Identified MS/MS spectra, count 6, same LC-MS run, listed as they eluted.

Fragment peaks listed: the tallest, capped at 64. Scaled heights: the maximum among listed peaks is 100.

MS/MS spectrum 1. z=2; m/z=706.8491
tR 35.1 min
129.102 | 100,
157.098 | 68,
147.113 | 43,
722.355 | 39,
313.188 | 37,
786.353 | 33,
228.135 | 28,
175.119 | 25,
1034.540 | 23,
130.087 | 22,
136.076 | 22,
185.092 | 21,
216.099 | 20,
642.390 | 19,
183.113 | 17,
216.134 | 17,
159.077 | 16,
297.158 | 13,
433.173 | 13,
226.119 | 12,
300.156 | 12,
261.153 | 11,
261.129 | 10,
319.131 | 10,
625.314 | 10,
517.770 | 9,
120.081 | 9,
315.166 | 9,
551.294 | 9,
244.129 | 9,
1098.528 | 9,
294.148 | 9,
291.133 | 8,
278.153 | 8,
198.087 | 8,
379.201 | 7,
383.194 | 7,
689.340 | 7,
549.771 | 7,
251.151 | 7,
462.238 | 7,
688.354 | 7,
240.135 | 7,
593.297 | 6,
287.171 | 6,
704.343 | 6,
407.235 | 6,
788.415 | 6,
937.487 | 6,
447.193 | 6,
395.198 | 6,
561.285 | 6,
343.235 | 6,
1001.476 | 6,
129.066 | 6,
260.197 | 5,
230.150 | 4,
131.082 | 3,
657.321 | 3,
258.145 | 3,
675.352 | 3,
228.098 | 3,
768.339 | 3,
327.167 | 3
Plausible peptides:
  VGASPSKPYM[Oxidation]TMK, probability 85%
  VGASPSKPYMTM[Oxidation]K, probability 10%
The doubt is over which residue is modified.
Calculated mass: 1411.6840 Da | Measured neutral mass: 1411.684 Da
Marked peaks for the leading candidate: a2+ at 129.10, b2+ at 157.10, y1+ at 147.11, y6-CH4SO+ at 722.36, int PSK at 313.19, y6+ at 786.35, b3+ at 228.14, y9-CH4SO+ at 1034.54, y1-NH3+ at 130.09, imm Y at 136.08, int SP at 185.09, int GAS at 216.10, int SK at 216.13, int AS at 159.08, b4-H2O+ at 297.16, y2-NH3+ at 261.13, y12-CH4SO++ at 625.31, y9-CH4SO++ at 517.77, b4+ at 315.17, y9+ at 1098.53, y2+ at 278.15, int GAS-H2O at 198.09, y3+ at 379.20, y9++ at 549.77, y4-CH4SO+ at 462.24, a4+ at 287.17, y8-CH4SO+ at 937.49, y8+ at 1001.48, int GA at 129.07, int AS-CO at 131.08, y12++ at 657.32, y6-H2O+ at 768.34

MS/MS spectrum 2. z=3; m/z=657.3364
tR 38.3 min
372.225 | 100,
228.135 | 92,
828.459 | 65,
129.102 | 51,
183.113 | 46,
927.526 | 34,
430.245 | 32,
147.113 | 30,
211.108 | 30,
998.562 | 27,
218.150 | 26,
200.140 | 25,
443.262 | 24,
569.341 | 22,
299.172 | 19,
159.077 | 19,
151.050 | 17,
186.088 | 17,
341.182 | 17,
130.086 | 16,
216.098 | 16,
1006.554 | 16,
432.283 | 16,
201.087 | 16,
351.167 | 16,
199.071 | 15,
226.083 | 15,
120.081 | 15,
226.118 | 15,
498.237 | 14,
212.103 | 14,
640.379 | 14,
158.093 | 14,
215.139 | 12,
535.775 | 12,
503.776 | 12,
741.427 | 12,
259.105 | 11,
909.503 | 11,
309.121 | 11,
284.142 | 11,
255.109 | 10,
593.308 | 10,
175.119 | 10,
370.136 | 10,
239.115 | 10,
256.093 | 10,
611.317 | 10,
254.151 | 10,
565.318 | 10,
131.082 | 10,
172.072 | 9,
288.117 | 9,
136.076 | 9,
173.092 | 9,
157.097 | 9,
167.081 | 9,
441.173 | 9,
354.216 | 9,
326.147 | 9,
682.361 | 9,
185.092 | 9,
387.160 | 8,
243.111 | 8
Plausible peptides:
  LNASAESGNQAVSTAHTIAK, probability 99%
Calculated mass: 1968.9865 Da | Measured neutral mass: 1968.987 Da
Marked peaks: b2+ at 228.14, y8+ at 828.46, y1-H2O+ at 129.10, y9+ at 927.53, y1+ at 147.11, b2-NH3+ at 211.11, y10+ at 998.56, y2+ at 218.15, a2+ at 200.14, y5+ at 569.34, b3+ at 299.17, y1-NH3+ at 130.09, y4+ at 432.28, y6+ at 640.38, y7+ at 741.43, int SGN at 259.11, int SAE at 288.12, int SGNQ at 387.16

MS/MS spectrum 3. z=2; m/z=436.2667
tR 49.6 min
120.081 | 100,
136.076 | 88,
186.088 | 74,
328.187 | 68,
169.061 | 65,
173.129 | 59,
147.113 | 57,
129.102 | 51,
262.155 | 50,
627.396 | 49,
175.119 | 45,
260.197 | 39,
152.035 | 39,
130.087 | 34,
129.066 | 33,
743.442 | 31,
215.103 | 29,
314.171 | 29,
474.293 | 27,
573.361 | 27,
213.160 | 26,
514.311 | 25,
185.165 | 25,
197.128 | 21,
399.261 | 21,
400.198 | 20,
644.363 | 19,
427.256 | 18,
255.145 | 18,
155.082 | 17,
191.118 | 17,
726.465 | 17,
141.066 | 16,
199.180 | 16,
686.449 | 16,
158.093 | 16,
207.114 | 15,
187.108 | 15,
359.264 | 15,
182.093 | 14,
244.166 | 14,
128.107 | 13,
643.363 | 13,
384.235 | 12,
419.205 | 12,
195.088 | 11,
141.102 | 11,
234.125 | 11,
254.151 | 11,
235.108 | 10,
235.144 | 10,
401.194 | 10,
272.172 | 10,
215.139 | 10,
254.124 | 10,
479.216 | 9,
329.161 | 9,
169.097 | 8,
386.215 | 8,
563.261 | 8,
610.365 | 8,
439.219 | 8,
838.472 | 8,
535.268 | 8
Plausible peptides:
  GQIVDVIK, probability 99%
Calculated mass: 870.5175 Da | Measured neutral mass: 870.519 Da
Marked peaks: b2+ at 186.09, int IVD at 328.19, b2-NH3+ at 169.06, y1+ at 147.11, y1-H2O+ at 129.10, y2+ at 260.20, y1-NH3+ at 130.09, int VDV at 314.17, y4+ at 474.29, y5+ at 573.36, int IVDV at 427.26, y6+ at 686.45, a2+ at 158.09, y3+ at 359.26

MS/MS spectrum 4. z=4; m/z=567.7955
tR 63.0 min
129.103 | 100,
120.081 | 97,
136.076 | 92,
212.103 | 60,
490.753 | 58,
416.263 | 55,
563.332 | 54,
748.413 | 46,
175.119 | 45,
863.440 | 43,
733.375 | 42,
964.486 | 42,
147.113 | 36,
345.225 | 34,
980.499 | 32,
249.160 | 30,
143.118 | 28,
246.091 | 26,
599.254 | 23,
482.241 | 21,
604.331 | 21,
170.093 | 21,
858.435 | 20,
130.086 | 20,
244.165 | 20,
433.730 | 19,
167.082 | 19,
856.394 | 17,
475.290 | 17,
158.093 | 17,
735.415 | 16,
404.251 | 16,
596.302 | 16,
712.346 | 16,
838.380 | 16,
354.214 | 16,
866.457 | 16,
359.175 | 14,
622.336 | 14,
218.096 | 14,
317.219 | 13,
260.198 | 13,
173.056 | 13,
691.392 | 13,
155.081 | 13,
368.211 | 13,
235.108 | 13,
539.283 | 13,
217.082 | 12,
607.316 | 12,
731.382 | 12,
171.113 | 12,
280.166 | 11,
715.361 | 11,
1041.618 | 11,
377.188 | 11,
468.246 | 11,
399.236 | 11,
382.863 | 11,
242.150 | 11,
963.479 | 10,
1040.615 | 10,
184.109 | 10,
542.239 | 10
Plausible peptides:
  KAIDHGIMNPNITDGQFAGLR, probability 99%
Calculated mass: 2267.1481 Da | Measured neutral mass: 2267.153 Da
Marked peaks: imm F at 120.08, int NP at 212.10, b9++ at 490.75, y4+ at 416.26, y5+ at 563.33, y7+ at 748.41, y1+ at 175.12, y8+ at 863.44, y9+ at 964.49, y3+ at 345.23, b9+ at 980.50, int GI-CO at 143.12, int MN at 246.09, b9-NH3++ at 482.24, b8++ at 433.73, y1-NH3+ at 158.09, b7+ at 735.42, b11++ at 596.30, b8+ at 866.46, int IMN at 359.18, b6+ at 622.34, int MN-CO at 218.10, int DG at 173.06, y6+ at 691.39, b7++ at 368.21, b10++ at 539.28, int TD at 217.08, y7-NH3+ at 731.38, int GI at 171.11, y4-NH3+ at 399.24, int AGL at 242.15, b9-NH3+ at 963.48, int NP-CO at 184.11

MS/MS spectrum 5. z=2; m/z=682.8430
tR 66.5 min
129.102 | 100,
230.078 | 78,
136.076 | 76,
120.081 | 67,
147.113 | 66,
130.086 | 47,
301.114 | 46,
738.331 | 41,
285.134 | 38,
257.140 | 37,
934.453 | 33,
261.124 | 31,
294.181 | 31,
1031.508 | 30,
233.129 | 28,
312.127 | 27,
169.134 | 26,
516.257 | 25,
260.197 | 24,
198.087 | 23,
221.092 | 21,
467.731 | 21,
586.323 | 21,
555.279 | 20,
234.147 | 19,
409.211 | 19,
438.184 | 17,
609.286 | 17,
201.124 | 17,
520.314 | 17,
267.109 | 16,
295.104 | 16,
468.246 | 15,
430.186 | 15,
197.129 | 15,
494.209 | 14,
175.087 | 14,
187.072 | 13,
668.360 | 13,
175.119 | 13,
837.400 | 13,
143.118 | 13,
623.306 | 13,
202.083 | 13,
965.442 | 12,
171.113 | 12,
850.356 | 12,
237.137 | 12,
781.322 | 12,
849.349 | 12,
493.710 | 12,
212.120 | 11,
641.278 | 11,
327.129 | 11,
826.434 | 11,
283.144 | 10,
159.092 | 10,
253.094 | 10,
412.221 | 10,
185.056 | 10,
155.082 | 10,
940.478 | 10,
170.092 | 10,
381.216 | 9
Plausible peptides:
  YGIPPVDAEEFK, probability 99%
Calculated mass: 1363.6660 Da | Measured neutral mass: 1363.671 Da
Marked peaks: y1-H2O+ at 129.10, imm Y at 136.08, imm F at 120.08, y1+ at 147.11, y1-NH3+ at 130.09, y6+ at 738.33, y8+ at 934.45, y2+ at 294.18, y9+ at 1031.51, y9++ at 516.26, b2+ at 221.09, y8++ at 467.73, int PPVD at 409.21, int PPVDAE at 609.29, y7+ at 837.40, y5+ at 623.31, int PVDAEE at 641.28

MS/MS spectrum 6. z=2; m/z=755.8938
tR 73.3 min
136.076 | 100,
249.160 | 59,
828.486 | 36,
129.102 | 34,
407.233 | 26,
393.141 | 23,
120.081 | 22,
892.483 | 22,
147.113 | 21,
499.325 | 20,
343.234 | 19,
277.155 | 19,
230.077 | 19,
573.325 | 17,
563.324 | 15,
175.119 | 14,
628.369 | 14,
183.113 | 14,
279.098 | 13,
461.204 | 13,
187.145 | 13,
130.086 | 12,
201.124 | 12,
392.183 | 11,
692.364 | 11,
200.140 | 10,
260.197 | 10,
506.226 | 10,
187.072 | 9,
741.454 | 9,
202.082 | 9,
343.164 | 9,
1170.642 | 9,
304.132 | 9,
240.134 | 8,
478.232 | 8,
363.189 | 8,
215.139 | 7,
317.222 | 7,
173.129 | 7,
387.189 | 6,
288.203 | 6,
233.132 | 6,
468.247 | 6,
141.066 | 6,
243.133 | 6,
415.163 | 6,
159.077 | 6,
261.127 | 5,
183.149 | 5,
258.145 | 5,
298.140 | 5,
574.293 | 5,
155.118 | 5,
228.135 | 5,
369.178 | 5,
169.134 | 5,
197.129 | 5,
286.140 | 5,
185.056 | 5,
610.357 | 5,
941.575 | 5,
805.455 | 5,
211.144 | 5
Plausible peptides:
  IYDNISLEGVM[Oxidation]LK, probability 99%
Calculated mass: 1509.7749 Da | Measured neutral mass: 1509.773 Da
Marked peaks: imm Y at 136.08, a2+ at 249.16, y8-CH4SO+ at 828.49, y1-H2O+ at 129.10, y3+ at 407.23, int YDN at 393.14, y8+ at 892.48, y1+ at 147.11, y5-CH4SO+ at 499.33, y3-CH4SO+ at 343.23, b2+ at 277.16, y5+ at 563.32, y6-CH4SO+ at 628.37, y1-NH3+ at 130.09, b3+ at 392.18, y6+ at 692.36, y2+ at 260.20, b4+ at 506.23, y7-CH4SO+ at 741.45, int DNI at 343.16, y11-CH4SO+ at 1170.64, int GVM[Oxidation] at 304.13, a4+ at 478.23, int SLEG at 387.19, int EGV at 286.14, y9-CH4SO+ at 941.58, y7+ at 805.46

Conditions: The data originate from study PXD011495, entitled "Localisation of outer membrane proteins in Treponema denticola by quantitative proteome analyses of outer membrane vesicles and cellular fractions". The sample is from Treponema denticola ATCC 35405. Label-free proteomics of Treponema denticola outer membrane vesicles and cellular fractions to localise outer membrane proteins and lipoproteins. Whole cell samples are compared with other fractions across replicates. Experimental condition: strain: ATCC 35405. Peptides were generated by digestion with trypsin. Which instrument and fragmentation? Q Exactive and HCD.